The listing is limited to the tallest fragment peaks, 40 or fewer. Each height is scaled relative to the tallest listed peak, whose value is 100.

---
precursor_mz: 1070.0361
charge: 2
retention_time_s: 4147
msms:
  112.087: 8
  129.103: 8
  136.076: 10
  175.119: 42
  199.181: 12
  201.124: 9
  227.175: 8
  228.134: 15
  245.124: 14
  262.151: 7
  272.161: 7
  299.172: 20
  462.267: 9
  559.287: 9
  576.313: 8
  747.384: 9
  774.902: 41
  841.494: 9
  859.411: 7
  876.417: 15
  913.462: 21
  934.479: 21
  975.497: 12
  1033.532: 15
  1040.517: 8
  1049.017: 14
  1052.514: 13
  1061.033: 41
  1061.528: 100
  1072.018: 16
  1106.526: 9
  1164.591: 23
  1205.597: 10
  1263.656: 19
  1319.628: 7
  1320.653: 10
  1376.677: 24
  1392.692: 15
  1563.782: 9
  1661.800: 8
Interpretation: LNAYEREVMVNMLNSLSR, probability 99%
PTMs: none
Molecular formula: C90H151N27O29S2
Monoisotopic mass: 2138.0612 Da
Precursor error: -1.7 ppm
Explained intensity: 76%
Backbone bonds with an ion: 13 of 17
Taxon: Homo sapiens
Order not fixed by the main ion series: L1-N2, Y4-E5, M12-L13, S15-L16
Assignments:
ion	m/z
immonium R-17	112.087
immonium Y	136.076
y1	175.119
int(SL)	201.124
b2	228.134
y2-17	245.124
y2	262.151
b3	299.172
y4	462.267
y5-17	559.287
y5	576.313
b6	747.384
y13^2+	774.902
b7-17	859.411
b7	876.417
y8	934.479
b8	975.497
y9	1033.532
p-18^2+	1061.033
p-17^2+	1061.528
b9	1106.526
y10	1164.591
b10	1205.597
y11	1263.656
b11	1319.628
y12	1392.692
b13	1563.782

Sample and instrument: Species sampled: Homo sapiens. The sample: material: ejaculated spermatozoa. Enzyme: trypsin. Spectra were acquired by HCD fragmentation.